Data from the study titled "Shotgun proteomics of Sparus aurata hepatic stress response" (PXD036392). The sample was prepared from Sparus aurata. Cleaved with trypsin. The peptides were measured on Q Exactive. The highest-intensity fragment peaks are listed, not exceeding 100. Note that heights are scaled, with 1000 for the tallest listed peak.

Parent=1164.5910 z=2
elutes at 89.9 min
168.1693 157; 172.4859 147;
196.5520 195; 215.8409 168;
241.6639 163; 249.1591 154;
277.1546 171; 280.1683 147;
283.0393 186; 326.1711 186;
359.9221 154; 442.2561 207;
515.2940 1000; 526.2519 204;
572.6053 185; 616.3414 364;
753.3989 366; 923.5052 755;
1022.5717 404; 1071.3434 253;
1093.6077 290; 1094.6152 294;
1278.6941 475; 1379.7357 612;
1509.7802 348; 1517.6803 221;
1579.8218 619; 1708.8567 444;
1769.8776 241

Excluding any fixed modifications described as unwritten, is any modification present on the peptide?
No, there is none to report.

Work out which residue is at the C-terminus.
Residue: arginine (R).

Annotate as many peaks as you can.
y_5 515.2940, y_6 +T 616.3414, y_7 +H 753.3989, y_9 +GL 923.5052, y_10 +V 1022.5717, y_11 +A 1093.6077, y_13 +GQ 1278.6941, y_14 +T 1379.7357, y_16 +AE 1579.8218, y_17 +E 1708.8567, b_2 +LY 277.1546, a_2 249.1591, y_11 M+1 1094.6152

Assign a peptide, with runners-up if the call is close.
LYETLEAETGQAVGLHTPGSVR (almost certain)

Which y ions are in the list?
y5, y6, y7, y9, y10, y11, y13, y14, y16 and y17.